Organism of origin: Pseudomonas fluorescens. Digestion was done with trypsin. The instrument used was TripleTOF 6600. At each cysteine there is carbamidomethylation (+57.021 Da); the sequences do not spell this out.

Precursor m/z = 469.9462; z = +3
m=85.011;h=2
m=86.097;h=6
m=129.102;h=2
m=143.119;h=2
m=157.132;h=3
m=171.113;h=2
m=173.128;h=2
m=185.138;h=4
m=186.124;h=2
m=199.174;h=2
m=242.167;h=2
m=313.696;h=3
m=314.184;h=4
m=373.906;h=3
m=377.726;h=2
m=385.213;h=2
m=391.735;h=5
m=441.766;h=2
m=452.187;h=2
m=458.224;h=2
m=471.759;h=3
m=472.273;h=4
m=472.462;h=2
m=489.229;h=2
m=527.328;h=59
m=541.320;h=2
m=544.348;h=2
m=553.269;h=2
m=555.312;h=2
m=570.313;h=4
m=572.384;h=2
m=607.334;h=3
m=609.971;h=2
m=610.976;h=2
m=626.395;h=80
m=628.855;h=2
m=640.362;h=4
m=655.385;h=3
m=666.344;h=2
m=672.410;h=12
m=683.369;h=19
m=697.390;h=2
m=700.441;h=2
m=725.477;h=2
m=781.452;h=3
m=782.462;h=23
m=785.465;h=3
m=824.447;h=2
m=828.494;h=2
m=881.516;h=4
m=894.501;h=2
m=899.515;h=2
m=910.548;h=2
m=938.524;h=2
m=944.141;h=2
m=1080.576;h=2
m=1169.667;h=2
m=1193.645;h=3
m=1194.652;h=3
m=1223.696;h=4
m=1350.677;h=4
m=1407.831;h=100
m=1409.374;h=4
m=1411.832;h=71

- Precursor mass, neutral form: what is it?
  1406.817 Da, i.e. (m/z − 1.00728) × 3.

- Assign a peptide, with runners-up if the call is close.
  1. ALEALQGVVGPVVR - 0.98

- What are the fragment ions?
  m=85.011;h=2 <?>
m=86.097;h=6 <immonium L/I>
m=129.102;h=2 <?>
m=143.119;h=2 <?>
m=157.132;h=3 <a2>
m=171.113;h=2 <?>
m=173.128;h=2 <?>
m=185.138;h=4 <?>
m=186.124;h=2 <?>
m=199.174;h=2 <?>
m=242.167;h=2 <?>
m=313.696;h=3 <?>
m=314.184;h=4 <?>
m=373.906;h=3 <?>
m=377.726;h=2 <?>
m=385.213;h=2 <b4>
m=391.735;h=5 <?>
m=441.766;h=2 <?>
m=452.187;h=2 <?>
m=458.224;h=2 <?>
m=471.759;h=3 <?>
m=472.273;h=4 <?>
m=472.462;h=2 <?>
m=489.229;h=2 <?>
m=527.328;h=59 <y5>
m=541.320;h=2 <?>
m=544.348;h=2 <?>
m=553.269;h=2 <?>
m=555.312;h=2 <?>
m=570.313;h=4 <?>
m=572.384;h=2 <?>
m=607.334;h=3 <?>
m=609.971;h=2 <?>
m=610.976;h=2 <?>
m=626.395;h=80 <y6>
m=628.855;h=2 <?>
m=640.362;h=4 <?>
m=655.385;h=3 <?>
m=666.344;h=2 <b7-NH3>
m=672.410;h=12 <?>
m=683.369;h=19 <b7>
m=697.390;h=2 <?>
m=700.441;h=2 <?>
m=725.477;h=2 <y7>
m=781.452;h=3 <?>
m=782.462;h=23 <?>
m=785.465;h=3 <?>
m=824.447;h=2 <?>
m=828.494;h=2 <?>
m=881.516;h=4 <b9>
m=894.501;h=2 <?>
m=899.515;h=2 <?>
m=910.548;h=2 <y9>
m=938.524;h=2 <b10>
m=944.141;h=2 <?>
m=1080.576;h=2 <?>
m=1169.667;h=2 <?>
m=1193.645;h=3 <?>
m=1194.652;h=3 <?>
m=1223.696;h=4 <y12>
m=1350.677;h=4 <?>
m=1407.831;h=100 <prec>
m=1409.374;h=4 <?>
m=1411.832;h=71 <?>

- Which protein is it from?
  Homoserine dehydrogenase (SAMN04488487_0919, A0ABY1T760), residues 419 to 432 (shared; other genes: 14).

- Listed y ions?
  y5, y6, y7, y9 and y12.

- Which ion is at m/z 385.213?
  The peak at m/z 385.213 is b4: the first 4 residues (ALEA), charge 1+.